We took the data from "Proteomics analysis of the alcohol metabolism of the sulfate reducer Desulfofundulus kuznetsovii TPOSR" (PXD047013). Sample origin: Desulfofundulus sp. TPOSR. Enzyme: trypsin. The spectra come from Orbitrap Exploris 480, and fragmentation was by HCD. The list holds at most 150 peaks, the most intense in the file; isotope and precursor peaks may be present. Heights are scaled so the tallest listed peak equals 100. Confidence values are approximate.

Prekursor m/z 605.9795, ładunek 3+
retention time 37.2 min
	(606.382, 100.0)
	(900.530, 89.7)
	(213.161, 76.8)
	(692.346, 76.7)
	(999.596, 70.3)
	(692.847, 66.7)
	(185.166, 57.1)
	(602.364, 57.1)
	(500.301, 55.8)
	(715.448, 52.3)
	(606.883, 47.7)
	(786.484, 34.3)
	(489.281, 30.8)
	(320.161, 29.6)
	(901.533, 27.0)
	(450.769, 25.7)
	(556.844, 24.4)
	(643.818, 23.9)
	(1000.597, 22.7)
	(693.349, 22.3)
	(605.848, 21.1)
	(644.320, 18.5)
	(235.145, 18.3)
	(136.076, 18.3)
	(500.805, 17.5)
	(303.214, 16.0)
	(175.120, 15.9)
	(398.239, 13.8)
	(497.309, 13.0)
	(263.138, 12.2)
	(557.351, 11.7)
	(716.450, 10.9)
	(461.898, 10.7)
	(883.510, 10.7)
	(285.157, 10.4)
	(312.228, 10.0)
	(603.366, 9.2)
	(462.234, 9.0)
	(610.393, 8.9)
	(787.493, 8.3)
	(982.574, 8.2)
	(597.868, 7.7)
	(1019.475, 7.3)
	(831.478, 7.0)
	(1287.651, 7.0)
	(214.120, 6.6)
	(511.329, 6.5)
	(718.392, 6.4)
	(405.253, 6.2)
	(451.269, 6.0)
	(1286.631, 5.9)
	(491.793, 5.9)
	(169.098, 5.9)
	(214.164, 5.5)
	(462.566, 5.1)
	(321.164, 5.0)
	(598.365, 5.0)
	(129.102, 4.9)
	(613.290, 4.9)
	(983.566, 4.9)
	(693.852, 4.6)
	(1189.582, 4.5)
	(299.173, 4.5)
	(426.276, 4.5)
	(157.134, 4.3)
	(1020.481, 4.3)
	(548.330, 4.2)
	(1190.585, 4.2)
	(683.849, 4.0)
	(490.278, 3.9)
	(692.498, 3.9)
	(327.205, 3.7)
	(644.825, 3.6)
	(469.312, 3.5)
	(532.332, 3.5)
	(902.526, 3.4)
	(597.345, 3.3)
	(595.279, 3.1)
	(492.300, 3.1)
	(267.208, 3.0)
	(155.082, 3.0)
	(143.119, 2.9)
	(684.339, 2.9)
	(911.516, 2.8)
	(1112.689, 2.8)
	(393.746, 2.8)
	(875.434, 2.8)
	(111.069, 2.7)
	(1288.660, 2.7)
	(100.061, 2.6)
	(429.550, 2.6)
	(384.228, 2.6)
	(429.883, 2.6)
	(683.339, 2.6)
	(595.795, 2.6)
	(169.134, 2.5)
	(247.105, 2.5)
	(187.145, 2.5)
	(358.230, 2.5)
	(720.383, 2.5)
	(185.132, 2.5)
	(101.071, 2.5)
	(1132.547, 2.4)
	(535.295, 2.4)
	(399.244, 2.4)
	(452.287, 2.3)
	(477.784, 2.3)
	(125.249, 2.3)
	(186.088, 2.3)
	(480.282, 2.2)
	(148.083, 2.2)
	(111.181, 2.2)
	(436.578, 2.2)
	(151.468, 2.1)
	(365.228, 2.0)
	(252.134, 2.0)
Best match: VYGLPPGLGSYVHWDR 99%
Modified residues: none | Error: +3.4 ppm | Explained intensity: 23% | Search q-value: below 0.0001 | From protein: Chorismate synthase (aroC, A0A1M6GF16) | Protein positions: 281-296 | Precursor neutral mass: 1814.917 Da
Interpreted peaks:
175.120	y1 +R
613.290	y4 +HWD
1019.475	y8
1132.547	y9 +L
1189.582	y10 +G
1286.631	y11 +P
643.818	y11++
692.346	y12++ +P
263.138	b2 +VY
320.161	b3 +G
595.279	y4-H2O
683.339	y12-H2O++
235.145	a2
252.134	int. PPG
136.076	imm Y
321.164	b3 isotope
644.320	y11++ isotope
644.825	y11++ 2nd isotope
692.847	y12++ isotope
693.349	y12++ 2nd isotope
693.852	y12++ 3rd isotope
1020.481	y8 isotope
1190.585	y10 isotope